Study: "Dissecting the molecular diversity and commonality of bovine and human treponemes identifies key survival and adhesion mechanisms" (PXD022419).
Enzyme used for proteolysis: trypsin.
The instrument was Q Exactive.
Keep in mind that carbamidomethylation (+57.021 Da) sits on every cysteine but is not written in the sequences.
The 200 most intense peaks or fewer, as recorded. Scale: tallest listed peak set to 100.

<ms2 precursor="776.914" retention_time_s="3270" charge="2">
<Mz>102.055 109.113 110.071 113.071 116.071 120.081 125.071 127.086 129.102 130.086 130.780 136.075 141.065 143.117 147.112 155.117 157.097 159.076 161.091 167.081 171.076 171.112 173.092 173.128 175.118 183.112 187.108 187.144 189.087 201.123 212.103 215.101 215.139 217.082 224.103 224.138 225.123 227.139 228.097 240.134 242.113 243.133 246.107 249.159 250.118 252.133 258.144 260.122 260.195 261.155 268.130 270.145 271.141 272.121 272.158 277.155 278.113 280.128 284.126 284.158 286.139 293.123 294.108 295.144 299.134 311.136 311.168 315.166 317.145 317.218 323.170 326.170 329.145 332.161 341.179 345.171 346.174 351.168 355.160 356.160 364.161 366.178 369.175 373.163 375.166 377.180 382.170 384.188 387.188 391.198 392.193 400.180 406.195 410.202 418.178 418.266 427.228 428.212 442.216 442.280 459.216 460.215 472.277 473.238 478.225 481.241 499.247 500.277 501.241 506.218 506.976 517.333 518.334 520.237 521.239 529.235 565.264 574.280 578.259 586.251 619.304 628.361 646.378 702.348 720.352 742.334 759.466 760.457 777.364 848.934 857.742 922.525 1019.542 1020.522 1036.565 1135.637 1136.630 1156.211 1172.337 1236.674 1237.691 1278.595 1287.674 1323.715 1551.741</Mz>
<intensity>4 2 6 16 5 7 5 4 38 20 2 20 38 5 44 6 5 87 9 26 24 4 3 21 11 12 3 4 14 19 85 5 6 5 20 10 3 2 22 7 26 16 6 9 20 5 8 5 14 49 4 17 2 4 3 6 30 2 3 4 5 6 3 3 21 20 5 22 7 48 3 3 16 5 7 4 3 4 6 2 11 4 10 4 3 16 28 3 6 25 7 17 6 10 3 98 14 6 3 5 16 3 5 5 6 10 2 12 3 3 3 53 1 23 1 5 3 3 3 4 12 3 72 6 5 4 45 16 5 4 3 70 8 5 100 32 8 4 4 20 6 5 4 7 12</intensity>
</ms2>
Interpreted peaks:
102.055	Imm-E
129.102	y1-H2O
130.086	y1-NH3
136.075	Imm-Y
141.065	b2-H2O
143.117	int. GL-CO
147.112	y1
159.076	b2
161.091	int. ST-CO
171.076	int. ST-H2O
171.112	int. GL
173.128	int. TV-CO
183.112	int. TV-H2O
189.087	int. ST
201.123	int. TV
212.103	b3-H2O
215.139	int. IE-CO
225.123	int. IE-H2O
228.097	int. SAS-H2O
240.134	int. VTG-H2O
242.113	int. AST-H2O
243.133	int. IE
246.107	int. SAS
249.159	int. YI-CO
250.118	int. NY-CO
258.144	int. VTG
260.122	int. AST
260.195	y2
277.155	int. YI
278.113	int. NY
299.134	b4-H2O
315.166	int. TVN
317.145	b4
317.218	y3
377.180	int. VNY
387.188	int. EVTG
391.198	int. NYI
400.180	b5-H2O
406.195	int. YIE
418.266	y4
478.225	int. TVNY
499.247	b6-H2O
517.333	y5
518.334	y5 isotope
520.237	int. NYIE
521.239	int. NYIE isotope
628.361	y6-H2O
646.378	y6
759.466	y7
922.525	y8
1019.542	y9-NH3
1036.565	y9
1135.637	y10
1236.674	y11
1323.715	y12
Peptide matches:
- ASASTVNYIEVTGLK (confident)
Molecular formula: C68H113N17O24 | Calculated mass: 1551.8144 Da | Source protein: Leucine rich repeat-containing protein (HMPREF9195_00180, A0AA87TG20) | Residues whose order the peaks leave open: A1-S2